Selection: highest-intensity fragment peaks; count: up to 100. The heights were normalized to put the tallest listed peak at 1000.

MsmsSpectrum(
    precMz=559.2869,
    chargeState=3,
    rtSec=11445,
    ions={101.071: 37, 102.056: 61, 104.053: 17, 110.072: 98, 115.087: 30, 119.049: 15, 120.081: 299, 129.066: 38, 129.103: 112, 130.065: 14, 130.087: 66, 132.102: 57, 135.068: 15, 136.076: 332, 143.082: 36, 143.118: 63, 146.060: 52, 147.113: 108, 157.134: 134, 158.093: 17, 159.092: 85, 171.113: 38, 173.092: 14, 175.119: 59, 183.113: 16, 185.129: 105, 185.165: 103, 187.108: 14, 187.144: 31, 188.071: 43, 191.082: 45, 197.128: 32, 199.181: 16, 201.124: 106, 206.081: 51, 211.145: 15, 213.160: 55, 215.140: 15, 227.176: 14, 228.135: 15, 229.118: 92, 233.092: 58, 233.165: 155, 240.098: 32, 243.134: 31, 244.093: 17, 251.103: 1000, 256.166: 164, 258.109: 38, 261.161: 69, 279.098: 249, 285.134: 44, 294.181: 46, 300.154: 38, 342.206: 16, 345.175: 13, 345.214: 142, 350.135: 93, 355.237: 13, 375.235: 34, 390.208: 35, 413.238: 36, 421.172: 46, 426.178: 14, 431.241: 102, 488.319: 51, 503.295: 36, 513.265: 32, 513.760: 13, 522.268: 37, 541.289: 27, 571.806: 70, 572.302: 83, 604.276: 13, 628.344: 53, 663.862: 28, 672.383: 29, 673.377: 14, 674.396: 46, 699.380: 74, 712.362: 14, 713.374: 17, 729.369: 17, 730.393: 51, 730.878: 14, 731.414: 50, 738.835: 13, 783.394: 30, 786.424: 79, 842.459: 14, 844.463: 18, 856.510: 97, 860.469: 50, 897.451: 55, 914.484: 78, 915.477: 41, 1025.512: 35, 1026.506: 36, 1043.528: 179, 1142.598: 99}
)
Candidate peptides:
#1 DYAAIVEQNLQHFK 99%
PTMs: none
Molecular formula: C76H114N20O23
Monoisotopic mass: 1674.8366 Da
Intensity explained: 70%
Bond coverage: 11 of 13
Organism: Homo sapiens
Neutral mass: 1674.839 Da
Peaks accounted for:
m/z 147.113: y1
m/z 294.181: y2
m/z 431.241: y3
m/z 672.383: y5
m/z 786.424: y6
m/z 914.484: y7
m/z 1043.528: y8
m/z 522.268: y8²⁺
m/z 1142.598: y9
m/z 571.806: y9²⁺
m/z 628.344: y10²⁺
m/z 663.862: y11²⁺
m/z 699.380: y12²⁺
m/z 279.098: b2
m/z 350.135: b3
m/z 421.172: b4
m/z 129.103: y1-H2O
m/z 130.087: y1-NH3
m/z 541.289: y4-H2O
m/z 897.451: y7-NH3
m/z 1025.512: y8-H2O
m/z 1026.506: y8-NH3
m/z 513.265: y8-H2O²⁺
m/z 251.103: a2
m/z 115.087: int. AA-CO
m/z 143.082: int. AA
m/z 157.134: int. AI-CO
m/z 185.129: int. AI
m/z 185.165: int. IV-CO
m/z 201.124: int. VE-CO
m/z 213.160: int. IV
m/z 228.135: int. NL
m/z 229.118: int. VE
m/z 240.098: int. EQ-H2O
m/z 256.166: int. AAI
m/z 258.109: int. EQ
m/z 285.134: int. HF
m/z 355.237: int. AAIV
m/z 413.238: int. AIVE
m/z 101.071: imm Q
m/z 102.056: imm E
m/z 110.072: imm H
m/z 120.081: imm F
m/z 136.076: imm Y
m/z 572.302: y9²⁺ isotope

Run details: The sample analysed here came from Homo sapiens. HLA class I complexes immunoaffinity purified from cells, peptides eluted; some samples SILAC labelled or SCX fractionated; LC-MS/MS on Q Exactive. Conditions of this sample: material: cells; extract: HLA class I bound peptides (immunoprecipitation); fraction: SCX fraction 2. Dissociation method: HCD.